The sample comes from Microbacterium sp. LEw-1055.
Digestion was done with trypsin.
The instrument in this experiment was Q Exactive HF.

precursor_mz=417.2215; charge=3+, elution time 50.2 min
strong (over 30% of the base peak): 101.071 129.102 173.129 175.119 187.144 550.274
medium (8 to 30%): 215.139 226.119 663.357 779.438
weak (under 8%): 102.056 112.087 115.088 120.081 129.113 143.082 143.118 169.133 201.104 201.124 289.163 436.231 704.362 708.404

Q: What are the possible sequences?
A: TLEDKINFNR - 99%

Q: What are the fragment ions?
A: {"a2+": 187.14, "y4+": 550.27, "y1+": 175.12, "y5+": 663.36, "b2+": 215.14, "y3+": 436.23, "immonium F": 120.08, "immonium E": 102.06, "immonium R": 129.11, "y2+": 289.16, "immonium R-NH3": 112.09}

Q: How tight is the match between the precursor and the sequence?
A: The computed m/z is 417.2227; the error is therefore -2.9 ppm.

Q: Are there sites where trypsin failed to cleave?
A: No cut occurred after K5, so the count is 1.

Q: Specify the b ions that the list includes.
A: b2.